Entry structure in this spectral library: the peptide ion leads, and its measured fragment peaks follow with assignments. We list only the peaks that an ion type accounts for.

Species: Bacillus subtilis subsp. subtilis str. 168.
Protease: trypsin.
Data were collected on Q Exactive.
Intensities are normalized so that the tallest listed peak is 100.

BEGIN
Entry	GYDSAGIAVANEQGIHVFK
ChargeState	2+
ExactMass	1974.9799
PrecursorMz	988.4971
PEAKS
110.07 14 immonium H
120.08 57 immonium F
129.10 49 y1-H2O
130.09 25 y1-NH3
136.08 28 immonium Y
147.11 56 y1
193.10 19 a2
209.14 4 int HV-CO
216.10 14 int SAG
221.09 12 b2
237.13 4 int HV
242.15 9 int AGI
276.17 8 y2-H2O
279.10 4 int YD
294.18 90 y2
331.13 16 int DSAG
336.12 21 b3
393.25 7 y3
405.14 6 b4-H2O
423.15 5 b4
530.31 31 y4
551.21 16 b6
636.29 5 a7
646.29 10 b7-H2O
664.30 7 b7
700.41 10 y6
735.33 7 b8
792.36 6 b16^2
828.47 6 y7
957.51 5 y8
1071.55 26 y9
1142.59 82 y10
1241.68 41 y11
1312.70 100 y12
1425.80 7 y13
1482.82 36 y14
END
Estimated confidence: 0.99

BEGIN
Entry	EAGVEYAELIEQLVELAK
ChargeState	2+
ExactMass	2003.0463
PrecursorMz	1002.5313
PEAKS
102.06 8 a1
129.10 100 y1-H2O
136.08 18 immonium Y
147.11 5 y1
173.09 21 a2
183.08 52 b2-H2O
200.14 6 y2-H2O
201.09 21 b2
228.13 12 int AGV
240.10 18 b3-H2O
258.11 95 b3
286.14 30 int GVE
329.18 61 a4
339.17 79 b4-H2O
342.20 13 int LVE
353.18 11 int IEQ-H2O
357.18 44 b4
364.15 8 int EYA
371.19 19 int IEQ
458.23 11 a5
463.22 8 int VEYA
468.21 54 b5-H2O
470.26 7 int EQLV
484.28 10 int LIEQ
486.22 22 b5
631.27 15 b6-H2O
649.28 8 b6
702.31 11 b7-H2O
720.32 8 b7
1075.54 5 b10
1284.74 91 y11
1355.78 93 y12
1518.84 68 y13
1629.88 5 y14-H2O
1647.89 62 y14
END
Estimated confidence: 0.95

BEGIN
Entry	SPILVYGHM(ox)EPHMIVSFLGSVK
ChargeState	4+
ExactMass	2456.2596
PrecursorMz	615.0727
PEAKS
102.06 13 immonium E
104.05 26 immonium M
110.07 58 immonium H
120.08 55 immonium F
129.10 45 y1-H2O
130.09 26 y1-NH3
136.08 56 immonium Y
147.11 40 y1
157.10 100 a2
183.15 49 int PI-CO
185.09 68 b2
185.17 41 int LV-CO
195.09 4 int GH
199.18 31 int IL-CO
207.12 11 int PH-CO
211.14 25 int PI
213.16 23 int LV
217.14 13 int MI-CO
227.18 40 int IL
235.12 11 int PH
245.13 6 int MI
246.18 11 y2
280.17 9 b3-H2O
298.18 30 b3
324.23 9 int PIL
333.21 6 y3
358.15 8 int YGH
383.27 4 a4
390.23 26 y4
411.26 9 b4
503.31 12 y5
650.39 10 y6
737.42 43 y7
836.49 59 y8
949.57 19 y9
1080.60 14 y10
1314.73 11 y12
1784.88 12 y16
1947.93 26 y17
END
Estimated confidence: 0.95